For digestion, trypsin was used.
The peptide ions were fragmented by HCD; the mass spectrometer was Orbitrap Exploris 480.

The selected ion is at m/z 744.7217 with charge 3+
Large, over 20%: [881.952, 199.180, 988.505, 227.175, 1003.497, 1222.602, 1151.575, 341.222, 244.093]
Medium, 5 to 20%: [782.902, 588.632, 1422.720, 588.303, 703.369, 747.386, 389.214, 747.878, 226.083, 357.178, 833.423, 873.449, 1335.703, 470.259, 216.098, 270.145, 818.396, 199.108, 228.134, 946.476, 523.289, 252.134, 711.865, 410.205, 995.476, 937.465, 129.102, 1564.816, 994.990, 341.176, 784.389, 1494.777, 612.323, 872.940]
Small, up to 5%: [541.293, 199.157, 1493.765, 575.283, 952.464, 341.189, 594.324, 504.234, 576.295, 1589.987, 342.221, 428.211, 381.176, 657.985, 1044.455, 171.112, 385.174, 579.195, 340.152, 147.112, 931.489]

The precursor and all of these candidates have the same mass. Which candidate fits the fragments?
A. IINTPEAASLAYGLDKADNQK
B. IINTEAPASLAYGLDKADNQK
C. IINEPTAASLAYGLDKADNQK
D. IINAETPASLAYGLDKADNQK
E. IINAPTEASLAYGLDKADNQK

IINEPTAASLAYGLDKADNQK, candidate C. b and y ion matches: 22 for A, 20 for B, 25 for C, 21 for D and 20 for E.

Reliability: firm
Labelled peaks:
881.952 → y17++
199.180 → a2
988.505 → y9
227.175 → b2
1003.497 → y19++
1222.602 → y11
1151.575 → y10
341.222 → b3
244.093 → NE internal
782.902 → y15++
1422.720 → y13
703.369 → y6
747.386 → y14++
389.214 → y3
226.083 → NE-H2O internal
357.178 → INE internal
833.423 → y16++
873.449 → y17-NH3++
1335.703 → y12
470.259 → b4
216.098 → NE-CO internal
270.145 → PTA internal
818.396 → y7
199.108 → PT internal
228.134 → IN internal
946.476 → y18++
252.134 → PTA-H2O internal
711.865 → y13++
937.465 → y18-H2O++
129.102 → y1-H2O
1564.816 → y15
994.990 → y19-NH3++
1494.777 → y14 13C
872.940 → y17-H2O++
1493.765 → y14
575.283 → y5
504.234 → y4
576.295 → y10++
428.211 → PTAAS internal
171.112 → GL internal
147.112 → y1
931.489 → y8